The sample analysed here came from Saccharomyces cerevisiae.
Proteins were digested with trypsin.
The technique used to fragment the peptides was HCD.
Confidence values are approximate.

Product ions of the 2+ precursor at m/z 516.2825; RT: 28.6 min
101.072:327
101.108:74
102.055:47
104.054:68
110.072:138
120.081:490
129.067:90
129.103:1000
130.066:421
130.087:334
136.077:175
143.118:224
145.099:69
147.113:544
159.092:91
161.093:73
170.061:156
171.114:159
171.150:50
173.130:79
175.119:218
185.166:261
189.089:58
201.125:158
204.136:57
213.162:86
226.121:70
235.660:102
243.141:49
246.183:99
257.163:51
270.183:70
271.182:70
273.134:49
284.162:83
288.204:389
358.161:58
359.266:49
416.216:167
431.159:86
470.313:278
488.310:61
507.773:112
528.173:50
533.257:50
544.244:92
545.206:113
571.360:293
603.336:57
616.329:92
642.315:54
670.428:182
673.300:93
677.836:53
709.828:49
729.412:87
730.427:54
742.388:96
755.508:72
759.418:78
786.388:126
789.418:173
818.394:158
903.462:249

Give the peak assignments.
147.113	y1 +K
246.183	y2 +V
359.266	y3 +L
488.310	y4 +E
603.336	y5 +D
789.418	y6 +W
903.462	y7 +N
243.141	b2 +KN
544.244	b4 +WD
673.300	b5 +E
786.388	b6 +L
129.103	y1-18
130.087	y1-17
226.121	b2-17
101.108	a1
507.773	precursor-17^2
358.161	int DEL
431.159	int WDE
102.055	E immonium
159.092	W immonium

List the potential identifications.
KNWDELVK, firm, 99%

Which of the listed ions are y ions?
y1, y2, y3, y4, y5, y6 and y7.

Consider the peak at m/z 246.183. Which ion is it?
m/z 246.183 is due to y2, that is, the last 2 residues (VK), charge 1+.

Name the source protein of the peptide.
Aminopeptidase 2, mitochondrial (APE2, P32454), residues 869 to 876.

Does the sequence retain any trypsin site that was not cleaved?
1 altogether: after K1.